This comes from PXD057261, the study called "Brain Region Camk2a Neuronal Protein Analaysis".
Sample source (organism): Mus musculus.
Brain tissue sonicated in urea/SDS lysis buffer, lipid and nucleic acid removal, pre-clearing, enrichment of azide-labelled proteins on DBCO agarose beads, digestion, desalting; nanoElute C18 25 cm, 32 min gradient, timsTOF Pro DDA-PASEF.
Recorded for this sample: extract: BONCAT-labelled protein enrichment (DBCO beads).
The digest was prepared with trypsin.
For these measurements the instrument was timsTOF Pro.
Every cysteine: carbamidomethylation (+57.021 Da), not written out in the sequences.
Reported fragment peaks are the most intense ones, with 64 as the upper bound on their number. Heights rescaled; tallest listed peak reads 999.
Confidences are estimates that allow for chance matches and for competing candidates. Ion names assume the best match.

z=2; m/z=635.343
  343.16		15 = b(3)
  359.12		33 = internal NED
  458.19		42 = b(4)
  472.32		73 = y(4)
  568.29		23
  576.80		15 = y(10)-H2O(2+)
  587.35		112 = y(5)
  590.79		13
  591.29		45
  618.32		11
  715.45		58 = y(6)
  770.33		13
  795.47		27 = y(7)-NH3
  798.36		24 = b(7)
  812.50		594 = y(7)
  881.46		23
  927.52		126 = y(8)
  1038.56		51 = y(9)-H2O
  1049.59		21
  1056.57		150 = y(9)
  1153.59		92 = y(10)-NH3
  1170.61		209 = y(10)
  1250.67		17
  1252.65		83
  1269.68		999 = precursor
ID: VNEDPKDALLR, probability 99%
Chemical formula: C54H92N16O19 | Bond coverage: 7 of 10 | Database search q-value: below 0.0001 | From protein: Kinesin-like protein KIF3B (Kif3b, Q61771) | Residues: 346-356 | Measured neutral mass: 1268.671 Da | Residues the ladder does not order: A8-R11